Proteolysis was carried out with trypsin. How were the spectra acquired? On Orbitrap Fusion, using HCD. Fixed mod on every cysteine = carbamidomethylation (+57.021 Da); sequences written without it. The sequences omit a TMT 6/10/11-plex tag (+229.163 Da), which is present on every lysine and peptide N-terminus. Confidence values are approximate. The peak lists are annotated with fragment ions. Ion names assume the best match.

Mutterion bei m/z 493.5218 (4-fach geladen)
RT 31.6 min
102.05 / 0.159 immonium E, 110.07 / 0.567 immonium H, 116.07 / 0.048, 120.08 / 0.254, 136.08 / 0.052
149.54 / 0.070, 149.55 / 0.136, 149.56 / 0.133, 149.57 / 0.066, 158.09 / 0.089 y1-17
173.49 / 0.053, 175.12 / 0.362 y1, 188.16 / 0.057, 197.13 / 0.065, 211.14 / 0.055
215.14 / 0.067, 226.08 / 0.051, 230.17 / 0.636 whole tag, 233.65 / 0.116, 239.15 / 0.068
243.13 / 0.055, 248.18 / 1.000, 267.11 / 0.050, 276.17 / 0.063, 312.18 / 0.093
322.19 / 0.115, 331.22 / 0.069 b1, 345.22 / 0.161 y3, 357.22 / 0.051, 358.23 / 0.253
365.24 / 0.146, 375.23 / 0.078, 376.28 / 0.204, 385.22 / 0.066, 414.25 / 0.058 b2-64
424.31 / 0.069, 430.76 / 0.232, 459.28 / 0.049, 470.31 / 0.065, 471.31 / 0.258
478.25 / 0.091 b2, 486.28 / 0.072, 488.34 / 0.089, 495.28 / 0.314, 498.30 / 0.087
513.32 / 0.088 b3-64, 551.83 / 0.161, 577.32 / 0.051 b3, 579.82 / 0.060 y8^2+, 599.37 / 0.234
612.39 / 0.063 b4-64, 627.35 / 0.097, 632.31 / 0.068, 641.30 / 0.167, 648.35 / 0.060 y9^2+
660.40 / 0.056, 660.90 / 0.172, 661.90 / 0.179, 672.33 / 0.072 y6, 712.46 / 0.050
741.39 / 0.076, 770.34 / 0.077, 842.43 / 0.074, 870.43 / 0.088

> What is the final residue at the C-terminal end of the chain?
Arginine, written R.

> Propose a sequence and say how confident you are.
  TM[Oxidation]VVHEKPDDLGR - 0.99

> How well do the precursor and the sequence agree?
The mass error is -4.1 ppm, as the calculated m/z is 493.5238.

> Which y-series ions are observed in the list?
y1, y3, y6, y8 and y9.